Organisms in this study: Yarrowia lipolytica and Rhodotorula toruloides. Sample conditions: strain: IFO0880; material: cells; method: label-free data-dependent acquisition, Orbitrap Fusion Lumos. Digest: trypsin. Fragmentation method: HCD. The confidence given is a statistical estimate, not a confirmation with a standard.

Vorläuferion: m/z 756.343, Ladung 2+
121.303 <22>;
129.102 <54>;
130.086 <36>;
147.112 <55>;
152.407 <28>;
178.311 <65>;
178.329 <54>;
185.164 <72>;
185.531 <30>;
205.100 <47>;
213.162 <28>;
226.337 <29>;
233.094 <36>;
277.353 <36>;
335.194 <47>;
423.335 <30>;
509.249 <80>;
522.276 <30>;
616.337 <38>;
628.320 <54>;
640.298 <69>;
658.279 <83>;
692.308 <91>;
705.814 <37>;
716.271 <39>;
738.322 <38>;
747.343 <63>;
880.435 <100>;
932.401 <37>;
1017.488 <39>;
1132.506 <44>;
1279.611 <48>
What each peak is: 147.112 (y1 +K) | 335.194 (y3 +ST) | 880.435 (y9) | 1017.488 (y10 +H) | 509.249 (y10++) | 1132.506 (y11 +D) | 1279.611 (y12 +F) | 640.298 (y12++) | 705.814 (y13++ +M) | 233.094 (b2 +TM) | 932.401 (b8) | 129.102 (y1-H2O) | 130.086 (y1-NH3) | 205.100 (a2) | 747.343 (prec-H2O++)
Assignment: TMFDHSNVSSASTK
Chance of being right: 99%
Mods: none
Calculated monoisotopic mass: 1510.6722 Da
Bonds covered: 8 of 13
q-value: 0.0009
Protein: Nitrilase (FGENESH: predicted gene_5.23, A0A0K3CDF5)
Protein positions: 336-349
Precursor neutral mass: 1510.671 Da